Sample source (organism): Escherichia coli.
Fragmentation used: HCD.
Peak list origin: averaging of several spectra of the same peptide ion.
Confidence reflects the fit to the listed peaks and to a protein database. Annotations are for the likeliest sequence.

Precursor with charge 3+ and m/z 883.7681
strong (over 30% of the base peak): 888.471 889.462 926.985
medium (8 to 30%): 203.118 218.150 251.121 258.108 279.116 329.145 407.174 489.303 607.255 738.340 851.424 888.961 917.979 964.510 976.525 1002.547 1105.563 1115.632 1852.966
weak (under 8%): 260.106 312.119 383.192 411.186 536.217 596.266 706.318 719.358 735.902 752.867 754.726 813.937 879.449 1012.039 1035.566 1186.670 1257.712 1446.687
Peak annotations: [(218.150, "y2"), (489.303, "y5"), (719.358, "y7"), (889.462, "y9"), (1002.547, "y10"), (1115.632, "y11"), (1186.670, "y12"), (1257.712, "y13"), (279.116, "b2"), (407.174, "b3"), (536.217, "b4"), (607.255, "b5"), (706.318, "b6"), (251.121, "a2"), (329.145, "int(QEA)"), (383.192, "int(VPEG)")]
Top candidate: FMQEAVPEGTGAM(carb)AAIIGLDDASIAK (confidence 99%)
PTMs: carbamylation on M13; Elemental formula: C114H185N29O39S2; Share of listed intensity explained: 37%; Protein: Malonyl CoA-acyl carrier protein transacylase (fabD, P0AAI9); Residues the ladder does not order: F1-M2, P7-M13, G18-L19, A22-I24, A25-K26